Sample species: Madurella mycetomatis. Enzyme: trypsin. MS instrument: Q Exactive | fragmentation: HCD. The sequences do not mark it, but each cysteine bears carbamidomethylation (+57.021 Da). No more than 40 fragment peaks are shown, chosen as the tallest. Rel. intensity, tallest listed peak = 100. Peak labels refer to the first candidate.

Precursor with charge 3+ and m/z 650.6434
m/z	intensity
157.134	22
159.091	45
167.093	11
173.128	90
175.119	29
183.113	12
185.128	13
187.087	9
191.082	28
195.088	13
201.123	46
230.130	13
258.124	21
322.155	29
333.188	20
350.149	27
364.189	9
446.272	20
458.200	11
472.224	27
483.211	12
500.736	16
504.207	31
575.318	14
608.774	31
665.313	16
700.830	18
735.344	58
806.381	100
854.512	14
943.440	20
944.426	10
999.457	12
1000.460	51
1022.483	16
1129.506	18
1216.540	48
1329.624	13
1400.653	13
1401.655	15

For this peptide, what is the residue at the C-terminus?
That is arginine (R).

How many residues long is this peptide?
The peptide has 17 residues.

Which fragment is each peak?
m/z 157.134: internal AL-CO
m/z 159.091: W immonium
m/z 167.093: internal GH-CO
m/z 173.128: a2
m/z 175.119: y1
m/z 183.113: b2-H2O
m/z 185.128: internal AL
m/z 195.088: internal GH
m/z 201.123: b2
m/z 230.130: internal WA-CO
m/z 258.124: internal WA
m/z 322.155: internal YW-CO
m/z 333.188: y3
m/z 350.149: internal YW
m/z 364.189: b3
m/z 446.272: y4
m/z 472.224: y8^2+
m/z 500.736: y9^2+
m/z 575.318: y5
m/z 608.774: y11^2+
m/z 665.313: y12^2+
m/z 700.830: y13^2+
m/z 735.344: y6
m/z 806.381: y7
m/z 943.440: y8
m/z 1000.460: y9
m/z 1129.506: y10
m/z 1216.540: y11
m/z 1329.624: y12
m/z 1400.653: y13
m/z 1401.655: y13 13C

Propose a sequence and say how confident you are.
SLYWALSEGHACEISAR (confidence 99%)

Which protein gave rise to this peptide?
ATP synthase subunit gamma (MMYC01_200549, A0A175WGP4), residues 236 to 252.